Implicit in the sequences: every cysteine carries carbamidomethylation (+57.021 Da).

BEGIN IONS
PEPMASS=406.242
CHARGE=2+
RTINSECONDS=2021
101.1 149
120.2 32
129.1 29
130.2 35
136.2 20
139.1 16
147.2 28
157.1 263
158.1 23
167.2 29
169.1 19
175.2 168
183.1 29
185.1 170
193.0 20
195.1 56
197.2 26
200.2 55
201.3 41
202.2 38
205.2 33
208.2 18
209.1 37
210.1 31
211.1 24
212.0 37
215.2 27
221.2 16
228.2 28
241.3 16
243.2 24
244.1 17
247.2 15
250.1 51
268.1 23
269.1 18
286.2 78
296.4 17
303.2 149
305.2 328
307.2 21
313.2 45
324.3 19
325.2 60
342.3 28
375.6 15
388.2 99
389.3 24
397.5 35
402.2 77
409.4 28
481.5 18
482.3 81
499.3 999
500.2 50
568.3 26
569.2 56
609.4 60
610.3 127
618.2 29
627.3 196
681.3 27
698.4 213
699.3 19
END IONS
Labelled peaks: 175.2 y1 +R | 303.2 y2 +Q | 402.2 y3 +V | 499.3 y4 +P | 627.3 y5 +Q | 698.4 y6 +A | 185.1 b2 +LA | 313.2 b3 +Q | 286.2 y2-NH3 | 482.3 y4-NH3 | 610.3 y5-NH3 | 167.2 b2-H2O | 157.1 a2 or y1-H2O | 500.2 y4 13C | 699.3 y6 13C
Potential peptides: {"LAQPVQR": 0.99}
Mods: none; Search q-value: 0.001; Species: Salmonella phage; Precursor neutral mass: 810.469 Da; Order not shown by the fragments: none

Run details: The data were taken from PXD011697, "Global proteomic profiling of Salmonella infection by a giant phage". The sample was prepared from Salmonella phage SPN3US. Experimental condition: material: cells; medium: M9CA medium with glucose. The enzyme used for digestion was trypsin. Recorded on Orbitrap Fusion Lumos. Fragment m/z values are accurate only to about 0.5.